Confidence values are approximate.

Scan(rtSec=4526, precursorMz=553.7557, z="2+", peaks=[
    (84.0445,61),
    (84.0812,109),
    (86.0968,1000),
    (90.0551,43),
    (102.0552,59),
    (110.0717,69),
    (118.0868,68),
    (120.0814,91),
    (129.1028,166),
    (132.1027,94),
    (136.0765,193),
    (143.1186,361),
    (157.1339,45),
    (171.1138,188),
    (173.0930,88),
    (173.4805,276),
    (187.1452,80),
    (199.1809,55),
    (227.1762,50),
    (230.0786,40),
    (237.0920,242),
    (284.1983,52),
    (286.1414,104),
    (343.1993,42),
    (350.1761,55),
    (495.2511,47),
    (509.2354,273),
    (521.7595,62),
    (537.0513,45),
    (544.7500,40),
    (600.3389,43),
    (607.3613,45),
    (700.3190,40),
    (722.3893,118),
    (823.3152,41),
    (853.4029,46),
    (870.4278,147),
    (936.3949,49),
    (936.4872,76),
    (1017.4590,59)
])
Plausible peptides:
- GLLDNDEIM(ox)A | 0.99
Modified residues: oxidation on M9 | Formula: C45H75N11O19S | Precursor mass error: +0.6 ppm | Intensity explained: 58% | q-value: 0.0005 | Organism: Homo sapiens | Order not fixed by the main ion series: G1-L2, D4-E7
Fragment matches: y1 = 90.0551, y2 = 237.0920, y3 = 350.1761, y7 = 823.3152, y8 = 936.3949, b2 = 171.1138, b3 = 284.1983, b8 = 870.4278, b9 = 1017.4590, y2-CH4SO = 173.0930, b5-H2O = 495.2511, b8-NH3 = 853.4029, a2 = 143.1186, precursor-CH4SO++ = 521.7595, precursor-H2O++ = 544.7500, int. LL-CO = 199.1809, int. LL = 227.1762, int. DN = 230.0786, Imm-E-H2O = 84.0445, Imm-L/I = 86.0968, Imm-E = 102.0552

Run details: This one is from Homo sapiens. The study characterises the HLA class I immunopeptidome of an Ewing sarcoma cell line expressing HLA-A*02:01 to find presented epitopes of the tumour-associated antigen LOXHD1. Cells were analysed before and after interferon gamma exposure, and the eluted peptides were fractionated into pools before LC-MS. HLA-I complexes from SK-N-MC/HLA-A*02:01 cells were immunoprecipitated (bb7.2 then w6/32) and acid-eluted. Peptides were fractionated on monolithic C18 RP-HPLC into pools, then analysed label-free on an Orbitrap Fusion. Experimental condition: run type: fraction series; strain: SK-N-MC expressing HLA-A*02:01; material: cells; health: Ewing sarcoma; treatment: interferon gamma; dose: 100 IU/mL; time: 24 h; extract: HLA class I peptides (bb7.2 immunoprecipitation); fraction: 2. A protease was not used on the sample before the peptides were measured. Peptides were fragmented with HCD and the spectra were recorded on Orbitrap Fusion.